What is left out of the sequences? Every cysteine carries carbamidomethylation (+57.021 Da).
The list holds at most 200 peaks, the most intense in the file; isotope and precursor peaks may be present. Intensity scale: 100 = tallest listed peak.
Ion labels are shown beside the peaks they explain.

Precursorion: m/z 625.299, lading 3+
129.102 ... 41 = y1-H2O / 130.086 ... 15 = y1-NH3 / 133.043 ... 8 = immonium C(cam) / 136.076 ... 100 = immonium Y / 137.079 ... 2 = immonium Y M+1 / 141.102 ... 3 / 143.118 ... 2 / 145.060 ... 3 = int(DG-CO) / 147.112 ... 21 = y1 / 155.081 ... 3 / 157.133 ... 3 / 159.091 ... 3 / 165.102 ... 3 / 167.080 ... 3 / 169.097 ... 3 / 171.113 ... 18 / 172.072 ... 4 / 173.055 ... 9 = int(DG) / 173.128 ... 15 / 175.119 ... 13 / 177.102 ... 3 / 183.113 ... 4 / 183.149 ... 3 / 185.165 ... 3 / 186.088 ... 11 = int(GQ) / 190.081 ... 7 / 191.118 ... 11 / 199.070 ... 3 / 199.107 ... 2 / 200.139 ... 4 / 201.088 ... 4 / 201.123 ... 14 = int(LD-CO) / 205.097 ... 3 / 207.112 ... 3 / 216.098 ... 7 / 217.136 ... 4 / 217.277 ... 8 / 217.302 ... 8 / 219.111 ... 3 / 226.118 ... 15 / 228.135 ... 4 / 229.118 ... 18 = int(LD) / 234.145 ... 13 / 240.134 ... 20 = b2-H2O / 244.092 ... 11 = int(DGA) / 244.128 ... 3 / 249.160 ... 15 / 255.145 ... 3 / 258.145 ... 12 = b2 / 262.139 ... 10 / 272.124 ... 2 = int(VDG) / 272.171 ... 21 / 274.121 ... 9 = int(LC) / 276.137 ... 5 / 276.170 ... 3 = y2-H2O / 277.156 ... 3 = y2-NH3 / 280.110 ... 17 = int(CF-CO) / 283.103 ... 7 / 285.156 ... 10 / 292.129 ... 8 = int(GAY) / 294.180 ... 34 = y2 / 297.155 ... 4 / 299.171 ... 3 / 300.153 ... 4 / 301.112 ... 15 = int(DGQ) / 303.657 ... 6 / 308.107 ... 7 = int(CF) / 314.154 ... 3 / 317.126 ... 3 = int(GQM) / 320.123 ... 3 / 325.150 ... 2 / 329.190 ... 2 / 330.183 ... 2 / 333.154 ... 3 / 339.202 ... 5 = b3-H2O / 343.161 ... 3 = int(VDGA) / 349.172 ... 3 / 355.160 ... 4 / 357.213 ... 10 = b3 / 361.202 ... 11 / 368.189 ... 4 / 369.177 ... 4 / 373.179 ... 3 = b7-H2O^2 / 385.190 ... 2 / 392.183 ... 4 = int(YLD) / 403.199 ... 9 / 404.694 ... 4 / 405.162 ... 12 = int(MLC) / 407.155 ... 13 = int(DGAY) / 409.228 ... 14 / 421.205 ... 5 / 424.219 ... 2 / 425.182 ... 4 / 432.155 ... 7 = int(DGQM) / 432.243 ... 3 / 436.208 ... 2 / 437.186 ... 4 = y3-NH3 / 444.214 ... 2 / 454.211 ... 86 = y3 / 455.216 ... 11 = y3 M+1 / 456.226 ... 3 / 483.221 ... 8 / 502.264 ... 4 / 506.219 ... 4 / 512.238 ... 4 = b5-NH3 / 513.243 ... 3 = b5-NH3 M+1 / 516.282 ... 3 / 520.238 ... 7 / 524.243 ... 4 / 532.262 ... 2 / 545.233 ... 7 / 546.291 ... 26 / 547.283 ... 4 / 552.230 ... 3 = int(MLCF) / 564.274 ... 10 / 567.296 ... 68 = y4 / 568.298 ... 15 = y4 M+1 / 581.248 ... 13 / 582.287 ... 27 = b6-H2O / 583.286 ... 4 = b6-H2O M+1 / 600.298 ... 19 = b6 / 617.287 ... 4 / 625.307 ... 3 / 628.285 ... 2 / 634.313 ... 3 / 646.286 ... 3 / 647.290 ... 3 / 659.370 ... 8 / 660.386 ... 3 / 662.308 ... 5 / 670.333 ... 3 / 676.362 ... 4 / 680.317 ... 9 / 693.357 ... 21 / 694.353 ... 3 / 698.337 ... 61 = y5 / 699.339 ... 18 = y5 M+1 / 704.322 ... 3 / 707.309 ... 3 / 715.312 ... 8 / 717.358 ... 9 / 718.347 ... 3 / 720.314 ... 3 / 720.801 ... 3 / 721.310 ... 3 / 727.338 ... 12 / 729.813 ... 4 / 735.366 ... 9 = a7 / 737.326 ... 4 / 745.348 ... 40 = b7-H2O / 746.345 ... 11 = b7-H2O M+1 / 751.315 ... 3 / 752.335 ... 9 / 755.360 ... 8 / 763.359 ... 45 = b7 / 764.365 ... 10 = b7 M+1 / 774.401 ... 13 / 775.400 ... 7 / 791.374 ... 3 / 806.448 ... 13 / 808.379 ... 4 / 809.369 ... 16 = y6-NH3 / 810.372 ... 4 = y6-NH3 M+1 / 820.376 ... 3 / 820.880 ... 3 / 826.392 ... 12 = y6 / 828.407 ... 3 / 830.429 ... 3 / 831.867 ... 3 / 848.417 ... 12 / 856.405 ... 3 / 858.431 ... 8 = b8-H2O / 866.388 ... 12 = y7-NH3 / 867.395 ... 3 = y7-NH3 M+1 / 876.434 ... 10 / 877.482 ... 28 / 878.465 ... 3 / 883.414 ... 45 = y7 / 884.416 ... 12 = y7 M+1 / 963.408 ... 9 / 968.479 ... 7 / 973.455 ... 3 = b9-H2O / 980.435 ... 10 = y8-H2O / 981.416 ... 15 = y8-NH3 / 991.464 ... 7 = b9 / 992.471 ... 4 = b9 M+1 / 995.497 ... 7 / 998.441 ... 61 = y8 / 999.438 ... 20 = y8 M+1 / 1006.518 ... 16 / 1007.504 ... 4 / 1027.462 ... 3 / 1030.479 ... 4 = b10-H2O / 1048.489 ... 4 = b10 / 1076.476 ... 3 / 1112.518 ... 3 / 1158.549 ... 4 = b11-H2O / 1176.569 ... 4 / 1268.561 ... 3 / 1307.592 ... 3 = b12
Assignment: EKVDGAYLDGQMLCFK
Match confidence: secure
Not ruled out: none close
PTMs: only the fixed ones | Chemical formula: C82H128N20O26S2 | Theoretical neutral mass: 1872.8750 Da | Intensity explained: 59% | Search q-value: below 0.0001 | Protein match: UDP-N-acetylmuramoylalanine--D-glutamate ligase (murD, Q8DVE3) | Position in protein: 247-262 | Measured neutral mass: 1872.875 Da | Stretches of unproven order: E1-K2, D4-A6

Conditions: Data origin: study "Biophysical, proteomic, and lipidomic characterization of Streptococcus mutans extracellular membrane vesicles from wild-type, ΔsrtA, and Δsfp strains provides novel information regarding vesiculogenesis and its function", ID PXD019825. Sample: Streptococcus mutans serotype C. Conditions of this sample: material: cytoplasmic membrane; medium: Terleckyj defined medium; genotype: wild type. Protease: trypsin. MS instrument: Q Exactive HF.